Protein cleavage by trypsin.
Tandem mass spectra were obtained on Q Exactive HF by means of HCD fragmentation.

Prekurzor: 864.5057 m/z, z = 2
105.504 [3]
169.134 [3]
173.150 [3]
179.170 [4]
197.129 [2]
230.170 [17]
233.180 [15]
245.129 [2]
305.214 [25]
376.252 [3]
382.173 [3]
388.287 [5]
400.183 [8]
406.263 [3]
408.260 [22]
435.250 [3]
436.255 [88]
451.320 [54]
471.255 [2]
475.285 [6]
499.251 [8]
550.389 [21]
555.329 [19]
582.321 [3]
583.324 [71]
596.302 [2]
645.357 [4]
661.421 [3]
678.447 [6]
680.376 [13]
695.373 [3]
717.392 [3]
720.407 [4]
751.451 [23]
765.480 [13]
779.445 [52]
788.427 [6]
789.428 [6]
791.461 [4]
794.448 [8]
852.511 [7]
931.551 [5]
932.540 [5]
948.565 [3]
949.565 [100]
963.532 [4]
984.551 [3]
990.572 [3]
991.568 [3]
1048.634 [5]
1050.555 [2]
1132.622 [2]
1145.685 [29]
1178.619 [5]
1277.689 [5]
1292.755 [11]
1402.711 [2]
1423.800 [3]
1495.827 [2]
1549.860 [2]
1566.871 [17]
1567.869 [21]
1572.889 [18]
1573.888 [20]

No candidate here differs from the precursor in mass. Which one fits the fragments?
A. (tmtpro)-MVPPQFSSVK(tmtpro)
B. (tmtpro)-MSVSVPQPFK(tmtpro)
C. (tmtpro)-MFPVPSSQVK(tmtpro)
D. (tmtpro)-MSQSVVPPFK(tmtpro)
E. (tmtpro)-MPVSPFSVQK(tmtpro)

Answer: C
How many b and y ions does each candidate match? 6 for A, 4 for B, 18 for C, 4 for D and 8 for E.

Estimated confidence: 0.99
Peaks accounted for:
int(PV-CO): 169.134
int(PV): 197.129
int(FP): 245.129
cleaved tag: 305.214
int(PSSQ): 400.183
a1: 408.260
b1: 436.255
y1: 451.320
y6++: 475.285
int(PSSQV): 499.251
y2: 550.389
a2: 555.329
b2: 583.324
int(PVPSSQ): 596.302
y3-NH3: 661.421
y3: 678.447
b3: 680.376
a4: 751.451
y4: 765.480
b4: 779.445
y5: 852.511
y6-H2O: 931.551
y6-NH3: 932.540
y6: 949.565
b6: 963.532
y7: 1048.634
b7: 1050.555
y8: 1145.685
b8: 1178.619
b9: 1277.689
y9: 1292.755